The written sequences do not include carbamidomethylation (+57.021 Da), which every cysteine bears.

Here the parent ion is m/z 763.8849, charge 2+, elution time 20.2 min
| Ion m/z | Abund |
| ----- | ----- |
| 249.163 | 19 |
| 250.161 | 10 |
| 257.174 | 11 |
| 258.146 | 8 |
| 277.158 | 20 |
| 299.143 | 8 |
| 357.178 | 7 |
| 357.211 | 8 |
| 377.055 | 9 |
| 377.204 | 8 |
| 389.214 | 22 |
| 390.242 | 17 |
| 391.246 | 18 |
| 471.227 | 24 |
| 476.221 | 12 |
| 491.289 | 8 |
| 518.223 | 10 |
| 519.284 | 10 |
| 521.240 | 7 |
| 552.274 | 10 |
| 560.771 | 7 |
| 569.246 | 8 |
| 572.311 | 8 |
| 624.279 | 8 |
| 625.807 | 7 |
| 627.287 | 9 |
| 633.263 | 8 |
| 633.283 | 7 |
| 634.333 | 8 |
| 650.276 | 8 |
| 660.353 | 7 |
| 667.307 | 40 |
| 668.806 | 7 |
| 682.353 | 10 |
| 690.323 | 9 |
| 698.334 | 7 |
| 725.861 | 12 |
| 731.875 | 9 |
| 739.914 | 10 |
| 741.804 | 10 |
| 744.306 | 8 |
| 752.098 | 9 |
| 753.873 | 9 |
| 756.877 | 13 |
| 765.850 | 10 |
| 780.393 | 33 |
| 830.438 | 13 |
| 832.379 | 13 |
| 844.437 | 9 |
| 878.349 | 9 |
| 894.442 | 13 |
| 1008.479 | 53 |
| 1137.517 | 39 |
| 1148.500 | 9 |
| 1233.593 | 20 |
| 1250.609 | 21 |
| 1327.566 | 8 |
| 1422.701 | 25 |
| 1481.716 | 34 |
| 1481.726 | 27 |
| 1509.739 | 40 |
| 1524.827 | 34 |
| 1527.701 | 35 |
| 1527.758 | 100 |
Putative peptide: YLLENNIDYNQK (0.99)
Modified residues: none; Molecular formula: C68H103N17O23; Calculated mass: 1525.7413 Da; Error: +9.1 ppm; Bond coverage: 9 of 11; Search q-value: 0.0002
Fragment annotation: 1008.48 y8+, 667.31 y5+, 1137.52 y9+, 780.39 y6+, 389.21 y3+, 1250.61 y10+, 1233.59 y10-NH3+, 277.16 b2+, 249.16 a2+, 390.24 b3+, 894.44 y7+, 552.27 y4+, 682.35 y11++, 519.28 b4+, 258.15 y2-NH3+, 650.28 y5-NH3+, 491.29 a4+, 357.18 internal LEN, 625.81 y10++

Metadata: Proteins were cut into peptides with trypsin. Spectra from timsTOF Pro.